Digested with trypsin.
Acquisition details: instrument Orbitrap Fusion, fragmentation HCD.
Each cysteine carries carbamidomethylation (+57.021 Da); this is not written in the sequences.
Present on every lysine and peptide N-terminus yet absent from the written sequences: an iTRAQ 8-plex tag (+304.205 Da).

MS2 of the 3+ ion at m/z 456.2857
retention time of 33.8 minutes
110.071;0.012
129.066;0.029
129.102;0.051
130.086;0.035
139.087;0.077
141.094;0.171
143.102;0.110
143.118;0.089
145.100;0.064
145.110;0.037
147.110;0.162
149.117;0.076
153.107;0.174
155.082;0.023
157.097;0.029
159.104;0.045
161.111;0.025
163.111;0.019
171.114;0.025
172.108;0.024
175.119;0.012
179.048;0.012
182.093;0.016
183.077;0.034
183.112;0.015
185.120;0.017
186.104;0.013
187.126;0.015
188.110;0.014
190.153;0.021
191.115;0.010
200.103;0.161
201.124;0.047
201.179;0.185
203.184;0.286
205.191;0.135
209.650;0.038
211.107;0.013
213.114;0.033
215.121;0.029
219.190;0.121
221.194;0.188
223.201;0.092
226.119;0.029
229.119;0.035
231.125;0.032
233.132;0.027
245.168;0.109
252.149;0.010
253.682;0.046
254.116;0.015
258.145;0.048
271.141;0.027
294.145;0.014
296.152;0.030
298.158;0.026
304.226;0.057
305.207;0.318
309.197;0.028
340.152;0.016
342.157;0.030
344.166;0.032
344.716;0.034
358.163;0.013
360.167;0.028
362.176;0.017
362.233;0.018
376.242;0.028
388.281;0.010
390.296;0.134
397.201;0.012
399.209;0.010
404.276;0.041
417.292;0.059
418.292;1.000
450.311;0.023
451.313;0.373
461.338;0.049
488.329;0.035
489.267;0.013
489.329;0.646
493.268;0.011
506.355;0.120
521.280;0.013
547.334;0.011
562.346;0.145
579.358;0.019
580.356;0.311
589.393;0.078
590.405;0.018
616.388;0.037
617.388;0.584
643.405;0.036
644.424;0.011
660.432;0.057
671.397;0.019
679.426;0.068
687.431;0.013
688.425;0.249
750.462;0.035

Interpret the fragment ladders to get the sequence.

Converting the precursor at m/z 456.2857 (3+) to neutral mass gives 1365.835 Da.

The y ions, taken from the C-terminus, build up from water plus a proton (19.018):
y1 451.313: +432.295 = K(+304.21)
y2 580.356: +129.043 = E
y3 679.426: +99.070 = V
y4 750.462: +71.036 = A
The whole peptide (MH+) lies 616.38 above the last y ion, matching a gap (residues unknown)

Series: b; read from: N-terminus; start: a proton (1.007):
b1 418.292: +417.285 = L/I with the terminal +304.21
b2 489.329: +71.037 = A
b3 617.388: +128.059 = Q
b4 688.425: +71.037 = A
From the end of the b ladder to the whole peptide (MH+, less water): 660.41 = a gap (residues unknown)

Peptide: IAQAVEK | calculated mass: 1365.844 Da. These steps cannot tell L from I.

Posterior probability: 98%
Peak assignments:
* 172.11 = int. AQ-CO
* 200.10 = int. AQ
* 201.12 = int. VE-CO
* 211.11 = int. VE-H2O
* 229.12 = int. VE
* 390.30 = a1
* 418.29 = b1
* 451.31 = y1
* 461.34 = a2
* 489.33 = b2
* 562.35 = y2-H2O
* 580.36 = y2
* 589.39 = a3
* 617.39 = b3
* 660.43 = a4
* 671.40 = b4-NH3
* 679.43 = y3
* 688.43 = b4
* 750.46 = y4